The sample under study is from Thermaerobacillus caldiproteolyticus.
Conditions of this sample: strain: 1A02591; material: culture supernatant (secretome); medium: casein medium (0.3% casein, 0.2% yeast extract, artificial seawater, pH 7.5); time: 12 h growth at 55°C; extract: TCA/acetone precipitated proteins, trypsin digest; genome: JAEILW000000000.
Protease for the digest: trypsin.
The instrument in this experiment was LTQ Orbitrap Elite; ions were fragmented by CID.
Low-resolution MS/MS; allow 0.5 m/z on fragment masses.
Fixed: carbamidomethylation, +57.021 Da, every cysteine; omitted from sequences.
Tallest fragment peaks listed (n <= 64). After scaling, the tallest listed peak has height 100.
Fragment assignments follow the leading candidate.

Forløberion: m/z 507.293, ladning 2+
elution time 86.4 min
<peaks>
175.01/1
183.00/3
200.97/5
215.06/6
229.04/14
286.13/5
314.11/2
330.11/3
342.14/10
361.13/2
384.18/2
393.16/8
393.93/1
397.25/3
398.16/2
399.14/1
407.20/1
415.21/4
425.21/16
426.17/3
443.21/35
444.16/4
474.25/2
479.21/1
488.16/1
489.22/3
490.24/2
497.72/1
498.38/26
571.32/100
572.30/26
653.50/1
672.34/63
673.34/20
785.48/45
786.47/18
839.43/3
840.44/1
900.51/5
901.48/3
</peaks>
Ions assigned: 361.13 is y2 +WR, 474.25 is y3 +L, 571.32 is y4 +P, 286.13 is y4²⁺, 672.34 is y5 +T, 785.48 is y6 +I, 393.16 is y6²⁺, 900.51 is y7 +D, 229.04 is b2 +LD, 342.14 is b3 +I, 443.21 is b4 +T, 839.43 is b7 +PLW, 384.18 is y6-H2O²⁺, 425.21 is b4-H2O, 200.97 is a2, 314.11 is a3, 415.21 is a4, 498.38 is parent-H2O²⁺, 426.17 is b4-H2O 13C, 444.16 is b4 13C, 572.30 is y4 13C, 673.34 is y5 13C, 786.47 is y6 13C, 840.44 is b7 13C, 901.48 is y7 13C
Hits:
  LDITPLWR (0.99)
Elemental formula: C48H76N12O12 | Intensity explained: 93% | Cleavages seen: 7 of 7 | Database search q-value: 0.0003 | Organism: Thermaerobacillus caldiproteolyticus